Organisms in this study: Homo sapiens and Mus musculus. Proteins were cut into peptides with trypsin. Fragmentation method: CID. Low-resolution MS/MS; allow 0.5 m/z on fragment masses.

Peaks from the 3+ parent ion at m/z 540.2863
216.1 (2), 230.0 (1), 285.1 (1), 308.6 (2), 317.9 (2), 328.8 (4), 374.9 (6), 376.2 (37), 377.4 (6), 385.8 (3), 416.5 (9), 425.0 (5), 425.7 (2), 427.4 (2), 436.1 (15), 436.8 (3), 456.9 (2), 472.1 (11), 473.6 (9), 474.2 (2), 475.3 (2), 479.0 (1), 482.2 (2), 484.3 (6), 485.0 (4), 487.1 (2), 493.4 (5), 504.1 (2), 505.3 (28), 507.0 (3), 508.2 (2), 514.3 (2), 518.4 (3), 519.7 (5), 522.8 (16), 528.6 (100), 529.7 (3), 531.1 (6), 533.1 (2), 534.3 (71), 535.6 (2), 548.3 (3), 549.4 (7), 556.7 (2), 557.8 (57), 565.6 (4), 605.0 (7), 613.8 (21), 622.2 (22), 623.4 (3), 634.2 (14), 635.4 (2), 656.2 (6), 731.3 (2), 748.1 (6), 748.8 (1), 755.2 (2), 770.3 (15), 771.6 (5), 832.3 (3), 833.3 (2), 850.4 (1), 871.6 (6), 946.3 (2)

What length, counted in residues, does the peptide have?
The peptide has 10 residues.

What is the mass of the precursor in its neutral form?
Multiplying (m/z − 1.00728) by 3 gives a neutral mass of 1617.837 Da.

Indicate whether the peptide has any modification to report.
Yes. Present: a TMT 6/10/11-plex tag on the N-terminus and a TMT 6/10/11-plex tag on K10.

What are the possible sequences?
(tmt)-QNPSNTNEEK(tmt)
Certainty: near certain, 99%

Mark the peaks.
ion	m/z
y1	376.2
y1 isotope	377.4
b5++	385.8
y5-H2O++ or y5-NH3++	416.5
y5++	425.0
b6++	436.1
b2	472.1
y6-H2O++ or y6-NH3++	473.6
y6++	482.2
y2	505.3
precursor-H2O+++	534.3
b8++	557.8
b9-H2O++ or b9-NH3++	613.8
b9++ or y9-H2O++	622.2
y3	634.2
y3 isotope	635.4
b4	656.2
y4-NH3	731.3
b5	770.3

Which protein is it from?
WW domain-binding protein 4 (Wbp4, Q61048, Mus musculus), residues 275 to 284.

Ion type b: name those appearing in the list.
b2, b4, b5, b6 and b8.